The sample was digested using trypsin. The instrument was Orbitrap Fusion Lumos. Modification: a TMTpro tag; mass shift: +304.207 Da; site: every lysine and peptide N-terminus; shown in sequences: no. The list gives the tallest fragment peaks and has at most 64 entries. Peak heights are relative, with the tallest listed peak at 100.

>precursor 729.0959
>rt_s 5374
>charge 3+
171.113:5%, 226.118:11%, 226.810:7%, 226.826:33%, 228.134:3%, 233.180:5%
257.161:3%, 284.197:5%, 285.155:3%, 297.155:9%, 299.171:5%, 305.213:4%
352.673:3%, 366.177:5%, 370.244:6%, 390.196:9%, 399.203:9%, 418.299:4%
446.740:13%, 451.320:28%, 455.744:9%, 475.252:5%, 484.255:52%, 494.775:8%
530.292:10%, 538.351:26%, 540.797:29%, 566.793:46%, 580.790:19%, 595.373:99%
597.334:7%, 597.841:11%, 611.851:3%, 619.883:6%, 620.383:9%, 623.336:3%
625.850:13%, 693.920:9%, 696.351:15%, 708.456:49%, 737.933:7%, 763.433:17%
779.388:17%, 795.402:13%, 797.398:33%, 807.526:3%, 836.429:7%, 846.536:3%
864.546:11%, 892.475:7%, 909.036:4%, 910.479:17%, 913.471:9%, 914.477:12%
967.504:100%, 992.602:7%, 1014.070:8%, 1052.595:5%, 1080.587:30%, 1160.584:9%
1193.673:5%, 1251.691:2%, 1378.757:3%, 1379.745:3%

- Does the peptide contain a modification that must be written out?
  Nope.

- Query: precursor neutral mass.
  The neutral mass is 2184.266 Da, from (m/z − 1.00728) × 3.

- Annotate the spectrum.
  451.320 -> y1 +K; 538.351 -> y2 +S; 595.373 -> y3 +G; 708.456 -> y4 +L; 807.526 -> y5 +V; 864.546 -> y6 +G; 992.602 -> y8 +GA; 696.351 -> b3 +EDF; 797.398 -> b4 +T; 910.479 -> b5 +I; 967.504 -> b6 +G; 1080.587 -> b7 +I; 1193.673 -> b8 +L; 1378.757 -> b11 +GAG; 846.536 -> y6-H2O; 779.388 -> b4-H2O; 892.475 -> b5-H2O; 1052.595 -> a7; 171.113 -> internal IG; 228.134 -> internal AGV; 284.197 -> internal IGI; 285.155 -> internal GAGV; 299.171 -> internal LGAG; 305.213 -> cleaved tag

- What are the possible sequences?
  #1 EDFTIGILGAGVLGSK - 99%

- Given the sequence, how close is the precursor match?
  Error in ppm: +0.3 (calculated m/z 729.0956).

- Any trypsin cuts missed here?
  Zero missed sites.

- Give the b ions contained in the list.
  b3, b4, b5, b6, b7, b8 and b11.

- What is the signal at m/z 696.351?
  You are looking at b3 at m/z 696.351, which corresponds to the first 3 residues (EDF), charge 1+.